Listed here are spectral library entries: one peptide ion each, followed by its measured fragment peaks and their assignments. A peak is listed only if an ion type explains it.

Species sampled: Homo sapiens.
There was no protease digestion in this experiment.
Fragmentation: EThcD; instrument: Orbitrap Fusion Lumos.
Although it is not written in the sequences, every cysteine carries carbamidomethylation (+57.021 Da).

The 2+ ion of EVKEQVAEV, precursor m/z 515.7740
229.118, 12 [b2] / 373.233, 10 [c3-H] / 374.240, 44 [c3] / 502.277, 26 [c4-H] / 503.283, 92 [c4]
631.344, 13 [c5] / 674.338, 13 [y6] / 713.382, 13 [b6] / 730.415, 37 [c6] / 786.414, 22 [z7]
801.447, 50 [c7] / 802.438, 23 [y7] / 885.494, 18 [z8] / 930.492, 100 [c8]
Confidence: near certain, 99%

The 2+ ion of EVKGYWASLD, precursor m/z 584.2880
159.093, 6 [imm(W)] / 201.123, 9 [a2] / 373.231, 14 [c3-H] / 374.242, 30 [c3] / 430.255, 22 [c4-H]
431.262, 61 [c4] / 593.321, 32 [c5-H] / 779.399, 18 [c6-H] / 811.367, 10 [y7] / 851.443, 19 [c7]
923.439, 9 [z8] / 938.480, 28 [c8] / 939.471, 18 [y8] / 1022.497, 10 [z9] / 1051.562, 100 [c9]
Confidence: near certain, 99%

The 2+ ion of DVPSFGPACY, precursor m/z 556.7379
120.081, 20 [imm(F)] / 136.076, 44 [imm(Y)] / 182.081, 21 [y1] / 187.108, 38 [a2] / 342.113, 29 [y2]
510.205, 41 [y4] / 563.285, 41 [c5] / 567.224, 65 [y5] / 714.289, 75 [y6] / 771.362, 19 [b8]
898.379, 88 [y8] / 931.392, 23 [b9] / 948.425, 100 [c9]
Confidence: near certain, 99%

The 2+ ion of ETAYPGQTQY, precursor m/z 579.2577
136.076, 23 [imm(Y)] / 283.142, 27 [internal PGQ] / 636.301, 45 [c6] / 675.311, 16 [y6-H2O] / 693.320, 100 [y6]
763.354, 22 [c7-H] / 840.367, 20 [z7] / 856.385, 30 [y7] / 865.407, 13 [c8] / 993.469, 91 [c9]
Confidence: near certain, 99%

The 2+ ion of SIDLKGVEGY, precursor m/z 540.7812
136.076, 9 [imm(Y)] / 173.129, 25 [a2] / 182.082, 13 [y1] / 636.314, 27 [z6] / 713.419, 16 [b7]
730.447, 82 [c7] / 765.411, 10 [y7] / 859.490, 26 [c8] / 880.436, 9 [y8] / 916.510, 100 [c9]
Confidence: near certain, 99%